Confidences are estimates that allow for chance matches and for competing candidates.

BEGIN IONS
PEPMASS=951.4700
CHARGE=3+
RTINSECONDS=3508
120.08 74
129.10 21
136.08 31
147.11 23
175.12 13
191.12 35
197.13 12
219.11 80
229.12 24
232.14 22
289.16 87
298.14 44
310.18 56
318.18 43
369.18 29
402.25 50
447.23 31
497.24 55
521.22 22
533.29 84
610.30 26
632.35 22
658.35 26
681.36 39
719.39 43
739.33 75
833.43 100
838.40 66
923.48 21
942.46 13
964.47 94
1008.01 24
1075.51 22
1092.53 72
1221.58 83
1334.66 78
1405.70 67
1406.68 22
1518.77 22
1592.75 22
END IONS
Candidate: AFVEYEVPEAAQLALEQMNSVMLGGR (confident, 99%)
PTMs: none
Taxon: Homo sapiens
Order taken from the database: A1-F2, Y5-E6, P8-L13, S20-V21
Assignments: 175.12 is y1 | 232.14 is y2 | 289.16 is y3 | 402.25 is y4 | 533.29 is y5 | 719.39 is y7 | 833.43 is y8 | 964.47 is y9 | 1092.53 is y10 | 1221.58 is y11 | 1334.66 is y12 | 1405.70 is y13 | 1008.01 is y19 2+ | 219.11 is b2 | 318.18 is b3 | 447.23 is b4 | 739.33 is b6 | 838.40 is b7 | 1075.51 is y10-NH3 | 191.12 is a2 | 197.13 is VP internal | 229.12 is VE internal | 298.14 is PEA internal | 369.18 is PEAA internal | 497.24 is PEAAQ internal | 521.22 is VEYE internal | 120.08 is immonium F | 136.08 is immonium Y

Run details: Organism: Homo sapiens. The method of fragmentation was HCD.